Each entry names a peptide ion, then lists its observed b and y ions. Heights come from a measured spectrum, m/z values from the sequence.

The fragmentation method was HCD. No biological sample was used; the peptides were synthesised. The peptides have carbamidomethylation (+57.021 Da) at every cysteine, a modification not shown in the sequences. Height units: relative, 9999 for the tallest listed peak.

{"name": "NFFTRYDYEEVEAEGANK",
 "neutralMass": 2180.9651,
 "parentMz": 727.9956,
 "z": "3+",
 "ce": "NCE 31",
 "Mz": [147.113, 261.156, 262.119, 332.193, 389.214, 409.187, 415.203, 472.717, 518.257, 554.248, 589.294, 618.770, 677.294, 683.291, 718.337, 817.405, 829.399, 836.876, 897.386, 944.426, 946.448, 960.934, 1018.437, 1034.468, 1075.490, 1107.489, 1236.532, 1238.554, 1365.575, 1464.643, 1664.723, 1672.745, 1793.765],
 "I": [9999, 1665, 2109, 576, 2230, 1044, 244, 114, 2265, 673, 3054, 278, 69, 2284, 2966, 1633, 228, 1844, 550, 2485, 942, 2785, 126, 253, 55, 612, 1709, 83, 1631, 93, 244, 86, 166],
 "ion": ["y1", "y2", "b2", "y3", "y4", "b3", "b6++", "b7++", "y5", "b8++", "y6", "b9++", "y12++", "b10++", "y7", "y8", "b6", "y14++", "b14++", "b7", "y9", "y16++", "b17++", "y17++", "y10", "b8", "b9", "y11", "b10", "b11", "b13", "y14", "b14"]}

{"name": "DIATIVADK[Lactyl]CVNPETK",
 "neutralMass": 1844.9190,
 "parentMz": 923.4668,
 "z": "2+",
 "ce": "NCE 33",
 "Mz": [147.113, 229.118, 248.160, 300.155, 377.203, 401.203, 474.256, 500.271, 514.287, 581.774, 588.299, 613.356, 684.393, 687.367, 799.420],
 "I": [997, 7245, 3213, 3645, 343, 4453, 9999, 512, 817, 222, 4538, 550, 121, 1537, 104],
 "ion": ["y1", "b2", "y2", "b3", "y3", "b4", "y4", "b9++", "b5", "y9++", "y5", "b6", "b7", "y6", "b8"]}

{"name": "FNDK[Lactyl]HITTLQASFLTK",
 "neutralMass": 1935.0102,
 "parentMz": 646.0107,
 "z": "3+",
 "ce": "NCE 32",
 "Mz": [147.113, 248.160, 262.119, 298.176, 333.695, 357.664, 361.245, 377.146, 414.206, 454.266, 504.790, 508.313, 515.254, 571.796, 577.262, 595.345, 635.825, 666.382, 671.344, 680.385, 714.321, 780.443, 794.441, 827.405, 837.957, 894.978, 907.525, 928.452, 1008.572, 1029.500, 1109.620, 1142.584, 1222.704, 1428.712],
 "I": [9999, 4846, 1987, 1064, 358, 940, 1603, 552, 1103, 543, 220, 659, 854, 2888, 856, 2544, 228, 5937, 164, 894, 1958, 1005, 6367, 1647, 1023, 227, 1053, 623, 630, 876, 2534, 267, 1211, 310],
 "ion": ["y1", "y2", "b2", "y5++", "y6++", "b5++", "y3", "b3", "b6++", "y8++", "y9++", "y4", "b8++", "b9++", "b4", "y5", "b10++", "y6", "b11++", "y12++", "b5", "y13++", "y7", "b6", "y14++", "y15++", "y8", "b7", "y9", "b8", "y10", "b9", "y11", "b12"]}